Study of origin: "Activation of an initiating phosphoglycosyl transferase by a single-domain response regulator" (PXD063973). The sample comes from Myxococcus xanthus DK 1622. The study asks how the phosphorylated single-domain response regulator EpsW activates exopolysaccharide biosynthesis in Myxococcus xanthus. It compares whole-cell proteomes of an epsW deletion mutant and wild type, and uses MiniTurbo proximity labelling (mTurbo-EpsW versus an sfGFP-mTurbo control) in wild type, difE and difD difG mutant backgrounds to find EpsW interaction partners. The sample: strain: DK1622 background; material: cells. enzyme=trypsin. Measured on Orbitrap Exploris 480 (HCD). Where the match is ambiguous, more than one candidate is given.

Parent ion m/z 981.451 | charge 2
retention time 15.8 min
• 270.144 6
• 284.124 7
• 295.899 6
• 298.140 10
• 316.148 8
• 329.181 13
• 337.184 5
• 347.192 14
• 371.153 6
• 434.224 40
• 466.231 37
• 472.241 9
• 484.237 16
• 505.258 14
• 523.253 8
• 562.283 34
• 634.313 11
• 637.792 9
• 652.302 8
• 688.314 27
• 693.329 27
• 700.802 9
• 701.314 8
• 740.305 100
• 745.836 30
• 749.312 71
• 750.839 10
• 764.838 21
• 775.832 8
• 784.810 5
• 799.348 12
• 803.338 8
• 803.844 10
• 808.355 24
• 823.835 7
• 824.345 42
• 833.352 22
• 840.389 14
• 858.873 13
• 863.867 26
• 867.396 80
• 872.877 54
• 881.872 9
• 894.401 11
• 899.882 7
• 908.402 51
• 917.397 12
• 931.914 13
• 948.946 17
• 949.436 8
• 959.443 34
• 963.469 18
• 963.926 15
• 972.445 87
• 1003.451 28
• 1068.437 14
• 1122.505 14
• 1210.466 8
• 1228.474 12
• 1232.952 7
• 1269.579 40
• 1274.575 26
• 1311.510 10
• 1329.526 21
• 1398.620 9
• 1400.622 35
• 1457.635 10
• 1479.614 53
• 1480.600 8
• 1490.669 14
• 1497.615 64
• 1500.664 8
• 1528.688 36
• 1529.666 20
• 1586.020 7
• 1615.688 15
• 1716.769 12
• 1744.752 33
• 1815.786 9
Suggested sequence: VEKDTDRDYFMGASEAK, almost certain, 99%
Modified residues: none
Monoisotopic mass: 1960.8837 Da
Share of listed intensity explained: 56%
Bonds covered: 14 of 16
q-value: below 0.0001
From protein: ATP-dependent Clp protease proteolytic subunit 1 (clpP1, Q1DAT0)
Protein positions: 167-183
Taxon: Myxococcus xanthus
Precursor neutral mass: 1960.887 Da
Matched peaks: 347.19 (y3); 434.22 (y4); 505.26 (y5); 562.28 (y6); 693.33 (y7); 840.39 (y8); 1003.45 (y9); 1274.58 (y11); 637.79 (y11++); 1490.67 (y13); 745.84 (y13++); 803.34 (y14++); 867.40 (y15++); 931.91 (y16++); 472.24 (b4); 688.31 (b6); 959.44 (b8); 1122.51 (b9); 1269.58 (b10); 1400.62 (b11); 700.80 (b11++); 1457.64 (b12); 1528.69 (b13); 764.84 (b13++); 1615.69 (b14); 808.36 (b14++); 1744.75 (b15); 872.88 (b15++); 1815.79 (b16); 908.40 (b16++); 329.18 (y3-H2O); 1716.77 (y15-NH3); 858.87 (y15-NH3++); 799.35 (b14-H2O++); 863.87 (b15-H2O++); 899.88 (b16-NH3++); 972.45 (p-H2O++); 803.84 (y14++ iso1)